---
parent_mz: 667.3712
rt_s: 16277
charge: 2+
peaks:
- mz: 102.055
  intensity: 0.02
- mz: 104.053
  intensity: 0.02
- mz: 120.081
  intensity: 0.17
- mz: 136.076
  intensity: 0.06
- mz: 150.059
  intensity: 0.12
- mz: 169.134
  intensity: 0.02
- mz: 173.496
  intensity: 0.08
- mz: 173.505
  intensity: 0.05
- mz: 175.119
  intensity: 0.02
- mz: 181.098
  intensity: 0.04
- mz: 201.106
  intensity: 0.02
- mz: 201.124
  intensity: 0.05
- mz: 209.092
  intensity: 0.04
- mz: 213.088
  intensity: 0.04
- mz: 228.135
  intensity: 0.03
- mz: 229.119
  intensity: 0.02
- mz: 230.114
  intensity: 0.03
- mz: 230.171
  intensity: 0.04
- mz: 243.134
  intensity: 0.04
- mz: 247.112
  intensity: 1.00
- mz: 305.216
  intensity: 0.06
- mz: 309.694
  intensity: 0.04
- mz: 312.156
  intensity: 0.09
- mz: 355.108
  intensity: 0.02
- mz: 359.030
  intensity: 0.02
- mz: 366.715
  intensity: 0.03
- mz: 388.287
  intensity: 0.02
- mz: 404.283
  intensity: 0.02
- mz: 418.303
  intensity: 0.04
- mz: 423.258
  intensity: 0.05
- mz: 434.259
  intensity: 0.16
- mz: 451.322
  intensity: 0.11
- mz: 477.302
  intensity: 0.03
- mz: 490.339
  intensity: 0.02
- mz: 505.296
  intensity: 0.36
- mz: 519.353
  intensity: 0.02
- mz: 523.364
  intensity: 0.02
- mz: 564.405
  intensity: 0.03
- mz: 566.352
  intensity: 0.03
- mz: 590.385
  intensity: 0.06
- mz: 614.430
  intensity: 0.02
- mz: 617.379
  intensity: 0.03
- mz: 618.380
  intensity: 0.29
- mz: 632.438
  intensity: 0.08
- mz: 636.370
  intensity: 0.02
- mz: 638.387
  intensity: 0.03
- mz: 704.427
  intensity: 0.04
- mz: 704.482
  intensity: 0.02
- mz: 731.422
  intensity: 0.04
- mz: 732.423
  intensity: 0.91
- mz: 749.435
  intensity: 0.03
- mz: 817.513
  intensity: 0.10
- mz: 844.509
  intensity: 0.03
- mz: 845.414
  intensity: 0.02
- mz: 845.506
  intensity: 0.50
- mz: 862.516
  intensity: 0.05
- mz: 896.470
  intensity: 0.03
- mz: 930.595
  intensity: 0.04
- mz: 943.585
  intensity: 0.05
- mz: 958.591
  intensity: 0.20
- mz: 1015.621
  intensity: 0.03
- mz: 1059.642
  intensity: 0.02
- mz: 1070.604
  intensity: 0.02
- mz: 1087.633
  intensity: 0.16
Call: (tmtpro)-EAINLLEPM
How sure: 99%
Modifications: a TMTpro tag on the N-terminus; Calculated monoisotopic mass: 1332.7284 Da; Matched intensity: 71%; Bonds covered: 8 of 8; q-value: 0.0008; Protein match: 26S proteasome non-ATPase regulatory subunit 1 (Psmd1, Q3TXS7); Order taken from the database: none
Identified fragments:
m/z 102.055: imm E
m/z 104.053: imm M
m/z 150.059: y1
m/z 228.135: int(IN)
m/z 243.134: int(LE)
m/z 247.112: y2
m/z 305.216: tag ion
m/z 434.259: b1
m/z 477.302: a2
m/z 505.296: b2
m/z 590.385: a3
m/z 618.380: b3
m/z 704.427: a4
m/z 732.423: b4
m/z 817.513: a5
m/z 845.506: b5
m/z 930.595: a6
m/z 958.591: b6
m/z 1059.642: a7
m/z 1070.604: b7-17
m/z 1087.633: b7

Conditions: The sample is from Mus musculus. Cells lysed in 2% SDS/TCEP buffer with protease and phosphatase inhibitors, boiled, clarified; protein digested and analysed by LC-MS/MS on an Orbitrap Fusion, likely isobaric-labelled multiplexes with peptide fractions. Digestion of the proteins employed trypsin. MS/MS on Orbitrap Fusion, fragmentation by HCD.